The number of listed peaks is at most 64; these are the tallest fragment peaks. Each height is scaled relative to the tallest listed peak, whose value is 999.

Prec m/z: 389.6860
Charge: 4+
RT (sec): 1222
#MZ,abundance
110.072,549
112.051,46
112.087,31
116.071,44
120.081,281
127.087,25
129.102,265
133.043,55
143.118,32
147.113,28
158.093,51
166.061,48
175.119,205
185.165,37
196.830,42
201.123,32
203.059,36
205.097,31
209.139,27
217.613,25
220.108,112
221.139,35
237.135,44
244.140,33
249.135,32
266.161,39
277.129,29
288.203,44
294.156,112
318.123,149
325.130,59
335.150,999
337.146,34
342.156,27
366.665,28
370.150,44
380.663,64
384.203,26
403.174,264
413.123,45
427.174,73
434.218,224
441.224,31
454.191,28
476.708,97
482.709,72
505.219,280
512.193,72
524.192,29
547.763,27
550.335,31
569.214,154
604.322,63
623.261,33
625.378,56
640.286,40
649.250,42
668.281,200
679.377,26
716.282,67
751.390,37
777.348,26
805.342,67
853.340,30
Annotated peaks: 175.119: y1 +R, 335.150: y2 +C[Carbamidomethyl], 434.218: y3 +V, 217.613: y3++, 604.322: y5 +GL, 751.390: y6 +F, 294.156: b2 +[Carbamidomethyl]-VH, 454.191: b3 +C[Carbamidomethyl], 569.214: b4 +D, 668.281: b5 +V, 805.342: b6 +H, 403.174: b6++, 476.708: b7++ +F, 505.219: b8++ +G, 337.146: b8+++, 158.093: y1-NH3, 318.123: y2-NH3, 129.102: a1, 266.161: a2, 640.286: a5, 777.348: a6, 205.097: FG internal, 209.139: VH-CO internal, 237.135: VH internal, 342.156: HFG internal, 384.203: VHF internal, 413.123: HC[Carbamidomethyl]D internal, 441.224: VHFG internal, 512.193: HC[Carbamidomethyl]DV internal, 110.072: H immonium, 112.087: R-NH3 immonium, 120.081: F immonium, 133.043: C(cam) immonium
Assignment: [Carbamidomethyl]-VHC[Carbamidomethyl]DVHFGLVC[Carbamidomethyl]R
Confidence: more likely than not
Competing matches: VH[Carbamidomethyl]C[Carbamidomethyl]DVHFGLVC[Carbamidomethyl]R - less likely
Observed mass: 1554.715 Da

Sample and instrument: This sample is of Homo sapiens origin. Experimental condition: material: sputum. Enzyme: trypsin. The experiment used Q Exactive HF as its mass spectrometer.